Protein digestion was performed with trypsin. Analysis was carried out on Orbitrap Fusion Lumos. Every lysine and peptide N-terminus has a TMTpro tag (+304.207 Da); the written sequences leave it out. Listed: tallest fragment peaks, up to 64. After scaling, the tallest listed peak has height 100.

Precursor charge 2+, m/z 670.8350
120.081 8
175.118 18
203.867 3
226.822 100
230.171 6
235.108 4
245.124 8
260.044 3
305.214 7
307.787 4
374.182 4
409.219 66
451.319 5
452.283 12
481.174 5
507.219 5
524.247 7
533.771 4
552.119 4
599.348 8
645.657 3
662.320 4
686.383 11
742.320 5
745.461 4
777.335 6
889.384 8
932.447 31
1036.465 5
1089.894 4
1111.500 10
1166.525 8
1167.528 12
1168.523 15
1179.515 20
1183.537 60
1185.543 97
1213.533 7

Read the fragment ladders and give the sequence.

In neutral form, the 2+ precursor at m/z 670.8350 has a mass of 1339.655 Da.

y series (read from the C-terminus; start 19.018, water plus a proton):
y1 175.118: +156.100 = R
y3 409.219: +234.101 = a gap that fits A + Y, or F + S, or H + P (order open)
y4 524.247: +115.028 = D
y6 742.320: +218.073 = a gap that fits A + M(+15.99), or M + S (order open)
y7 889.384: +147.064 = F
MH+ minus the last y ion: 451.28 = F with the terminal +304.21

Here is the b series, read from the N-terminus and starting from a proton (1.007):
b1 452.283: +451.276 = F with the terminal +304.21
b2 599.348: +147.065 = F
b3 686.383: +87.035 = S
b5 932.447: +246.064 = a gap that fits D + M (order open)
Subtract the last b ion from the whole peptide (MH+, less water): 390.21 = residues not identified by this step

b 686.383 plus y 524.247 differs from the neutral mass plus two protons by 131.04 = M

From these steps alone: FFSMD[234.101]R.

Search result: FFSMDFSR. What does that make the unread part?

234.101: FS, 234.100 by calculation
Peptide mass: 1339.656 Da (calculated).

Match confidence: secure, 99%
Ion assignments:
| m/z | ion |
|---|---|
| 175.118 | y1 |
| 409.219 | y3 |
| 524.247 | y4 |
| 742.320 | y6 |
| 889.384 | y7 |
| 452.283 | b1 |
| 599.348 | b2 |
| 686.383 | b3 |
| 932.447 | b5 |
| 245.124 | y2-NH3 |
| 507.219 | y4-NH3 |
| 662.320 | precursor-NH3^2+ |
| 481.174 | FSMD internal |
| 120.081 | F immonium |
| 305.214 | cleaved tag |